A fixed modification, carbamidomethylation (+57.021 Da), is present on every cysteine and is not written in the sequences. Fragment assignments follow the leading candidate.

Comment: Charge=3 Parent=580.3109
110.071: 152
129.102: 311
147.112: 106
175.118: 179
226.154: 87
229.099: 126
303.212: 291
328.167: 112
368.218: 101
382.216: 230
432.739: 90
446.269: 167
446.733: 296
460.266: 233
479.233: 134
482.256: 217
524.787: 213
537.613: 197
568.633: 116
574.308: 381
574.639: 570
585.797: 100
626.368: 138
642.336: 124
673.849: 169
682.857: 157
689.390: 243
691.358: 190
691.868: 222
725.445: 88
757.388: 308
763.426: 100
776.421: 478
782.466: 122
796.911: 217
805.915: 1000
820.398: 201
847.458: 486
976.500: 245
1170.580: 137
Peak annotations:
y7	689.390
y8 +S	776.421
y9 +A	847.458
y10 +E	976.500
y12 +GH	1170.580
y12++	585.797
y13++ +L	642.336
y14++ +V	691.868
y15++ +M	757.388
y16++ +P	805.915
y16+++	537.613
b2 +KP	226.154
b6	626.368
b7 +H	763.426
b7++	382.216
b8++ +E	446.733
b9++ +A	482.256
y14-H2O++	682.857
y16-H2O++	796.911
parent-H2O+++	574.308
parent-NH3+++	574.639
internal PM	229.099
internal PMV	328.167
immonium H	110.071
Possible identities:
  KPMVLGHEASGTVEKVG - strong
Modified residues: none
Chemical formula: C75H127N21O24S
Calculated mass: 1737.9084 Da
Error: +1.4 ppm
Explained intensity: 70%
Bonds covered: 10 of 16
Species: Homo sapiens
Order not shown by the fragments: G11-G17

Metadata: Sampled organism(s): Homo sapiens. Peptides were fragmented with HCD.